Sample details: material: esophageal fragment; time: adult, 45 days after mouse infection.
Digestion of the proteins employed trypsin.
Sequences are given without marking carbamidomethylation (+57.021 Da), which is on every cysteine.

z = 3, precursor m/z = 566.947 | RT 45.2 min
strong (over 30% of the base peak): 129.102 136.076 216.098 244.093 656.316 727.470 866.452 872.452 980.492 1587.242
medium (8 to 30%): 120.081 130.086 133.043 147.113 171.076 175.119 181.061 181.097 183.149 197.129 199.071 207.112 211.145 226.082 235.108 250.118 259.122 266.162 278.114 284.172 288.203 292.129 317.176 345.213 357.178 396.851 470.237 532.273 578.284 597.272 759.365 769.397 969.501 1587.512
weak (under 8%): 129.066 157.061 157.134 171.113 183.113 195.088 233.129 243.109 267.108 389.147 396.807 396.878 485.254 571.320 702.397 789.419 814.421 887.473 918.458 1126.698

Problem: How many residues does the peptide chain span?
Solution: The peptide is 14 residues long.

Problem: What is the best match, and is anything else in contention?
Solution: NEIAYQNPLWGEHK
Match probability: 99%
Competing matches: -

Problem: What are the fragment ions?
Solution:
ion	m/z
immonium Y	136.08
y7+	866.45
y5+	656.32
y1-H2O+	129.10
y8+	980.49
a2+	216.10
b2+	244.09
y4+	470.24
b2-H2O+	226.08
internal PL-CO	183.15
y1+	147.11
y2+	284.17
y1-NH3+	130.09
b3+	357.18
y3++	207.11
internal YQ	292.13
internal AY	235.11
internal PL	211.15
y6+	769.40
y2-H2O+	266.16
internal EH	267.11
internal QN	243.11